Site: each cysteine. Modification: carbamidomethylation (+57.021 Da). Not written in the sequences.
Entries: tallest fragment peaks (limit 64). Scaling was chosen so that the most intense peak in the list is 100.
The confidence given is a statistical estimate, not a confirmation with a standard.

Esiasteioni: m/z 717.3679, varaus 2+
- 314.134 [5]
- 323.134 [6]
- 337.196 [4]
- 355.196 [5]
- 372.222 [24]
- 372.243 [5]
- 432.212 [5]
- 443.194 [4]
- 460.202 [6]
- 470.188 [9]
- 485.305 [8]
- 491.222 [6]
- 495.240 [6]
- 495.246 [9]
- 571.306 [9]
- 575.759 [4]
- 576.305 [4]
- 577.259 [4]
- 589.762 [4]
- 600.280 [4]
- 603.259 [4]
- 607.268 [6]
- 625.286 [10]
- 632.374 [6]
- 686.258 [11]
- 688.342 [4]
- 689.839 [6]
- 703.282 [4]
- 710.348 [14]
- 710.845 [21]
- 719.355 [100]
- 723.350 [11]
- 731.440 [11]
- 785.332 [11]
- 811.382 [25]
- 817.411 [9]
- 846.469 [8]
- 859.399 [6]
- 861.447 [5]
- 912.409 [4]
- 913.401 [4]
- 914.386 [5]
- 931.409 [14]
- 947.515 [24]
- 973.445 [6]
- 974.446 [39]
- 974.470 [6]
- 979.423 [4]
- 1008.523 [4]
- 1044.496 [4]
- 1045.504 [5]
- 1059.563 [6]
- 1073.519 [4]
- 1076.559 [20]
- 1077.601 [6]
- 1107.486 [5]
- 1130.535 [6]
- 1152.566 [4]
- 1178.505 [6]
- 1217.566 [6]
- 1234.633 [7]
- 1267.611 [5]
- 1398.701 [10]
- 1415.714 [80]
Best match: QAGTETDVFLPQK
Est. probability: 0.99
Modifications: none
Calculated monoisotopic mass: 1432.7198 Da
Error: +1.0 ppm
Share of listed intensity explained: 25%
Cleavages seen: 8 of 12
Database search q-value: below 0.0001
Observed mass: 1432.721 Da
Peak labels:
- 314.134 [5] ?
- 323.134 [6] ?
- 337.196 [4] ?
- 355.196 [5] y3-NH3
- 372.222 [24] y3
- 372.243 [5] ?
- 432.212 [5] ?
- 443.194 [4] ?
- 460.202 [6] ?
- 470.188 [9] b5-NH3
- 485.305 [8] y4
- 491.222 [6] ?
- 495.240 [6] ?
- 495.246 [9] ?
- 571.306 [9] ?
- 575.759 [4] ?
- 576.305 [4] ?
- 577.259 [4] ?
- 589.762 [4] ?
- 600.280 [4] ?
- 603.259 [4] ?
- 607.268 [6] ?
- 625.286 [10] ?
- 632.374 [6] y5
- 686.258 [11] b7-NH3
- 688.342 [4] ?
- 689.839 [6] ?
- 703.282 [4] b7
- 710.348 [14] ?
- 710.845 [21] ?
- 719.355 [100] ?
- 723.350 [11] ?
- 731.440 [11] y6
- 785.332 [11] b8-NH3
- 811.382 [25] ?
- 817.411 [9] ?
- 846.469 [8] y7
- 859.399 [6] ?
- 861.447 [5] ?
- 912.409 [4] ?
- 913.401 [4] ?
- 914.386 [5] ?
- 931.409 [14] b9-H2O
- 947.515 [24] y8
- 973.445 [6] ?
- 974.446 [39] ?
- 974.470 [6] ?
- 979.423 [4] ?
- 1008.523 [4] ?
- 1044.496 [4] b10-H2O
- 1045.504 [5] b10-H2O M+1
- 1059.563 [6] ?
- 1073.519 [4] ?
- 1076.559 [20] y9
- 1077.601 [6] ?
- 1107.486 [5] ?
- 1130.535 [6] ?
- 1152.566 [4] ?
- 1178.505 [6] ?
- 1217.566 [6] ?
- 1234.633 [7] y11
- 1267.611 [5] ?
- 1398.701 [10] ?
- 1415.714 [80] ?

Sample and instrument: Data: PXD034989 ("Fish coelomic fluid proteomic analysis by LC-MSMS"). Proteins were subjected to digestion with trypsin. Data were collected on timsTOF Pro.